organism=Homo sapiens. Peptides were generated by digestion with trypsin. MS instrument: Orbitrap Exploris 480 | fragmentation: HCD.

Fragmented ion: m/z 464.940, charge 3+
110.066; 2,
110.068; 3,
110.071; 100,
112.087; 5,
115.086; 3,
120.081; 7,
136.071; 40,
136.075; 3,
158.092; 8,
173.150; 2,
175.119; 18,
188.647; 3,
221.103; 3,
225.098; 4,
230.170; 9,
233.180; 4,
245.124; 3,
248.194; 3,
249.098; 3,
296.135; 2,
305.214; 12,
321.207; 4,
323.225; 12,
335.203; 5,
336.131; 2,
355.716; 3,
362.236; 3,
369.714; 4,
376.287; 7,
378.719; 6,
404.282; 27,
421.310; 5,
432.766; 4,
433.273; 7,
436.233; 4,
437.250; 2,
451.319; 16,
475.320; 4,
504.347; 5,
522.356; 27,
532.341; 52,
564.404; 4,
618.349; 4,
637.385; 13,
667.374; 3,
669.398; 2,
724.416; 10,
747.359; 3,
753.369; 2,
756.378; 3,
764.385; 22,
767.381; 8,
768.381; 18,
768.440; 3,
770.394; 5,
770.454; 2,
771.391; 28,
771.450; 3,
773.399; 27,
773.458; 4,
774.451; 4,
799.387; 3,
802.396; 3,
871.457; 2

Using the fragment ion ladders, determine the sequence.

The neutral mass calculated from the precursor m/z 464.940 and charge 3+ is 1391.798 Da.

y series, read from the C-terminus, starting from water plus a proton (19.018):
y1 451.319: +432.301 = K(+304.21)
y2 522.356: +71.037 = A
y3 637.385: +115.029 = D
y4 724.416: +87.031 = S
The gap from the last y ion to the whole peptide (MH+) is 668.39, which corresponds to a gap, left open

b series | from N-terminus | start H+ (1.007):
b2 532.341: +531.334 = a gap (could be A + R, or L/I + N, or Q + V, after taking off the terminal +304.21, in either order)
b3 669.398: +137.057 = H
b5 871.457: +202.059 = a gap (could be A + M, or D + S, in either order)
From: last b ion; to: whole peptide (MH+ - H2O); difference: 503.34 = a gap (could be A + K(+304.21), in either order)

Sequence with mass gaps: <gap 531.334>HSDAK(tmtpro).

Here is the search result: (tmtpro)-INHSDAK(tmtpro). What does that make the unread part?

Gap 531.334 -> (tmtpro)-IN (531.334)
Its calculated mass is 1391.802 Da, and the precursor gives 1391.798.

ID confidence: high, 98%
Peak labels: 110.071 (immonium H); 225.098 (int HS); 305.214 (whole tag); 335.203 (b3^2); 369.714 (b4-18^2); 378.719 (b4^2); 436.233 (b5^2); 451.319 (y1); 504.347 (a2); 522.356 (y2); 532.341 (b2); 637.385 (y3); 669.398 (b3); 724.416 (y4); 871.457 (b5)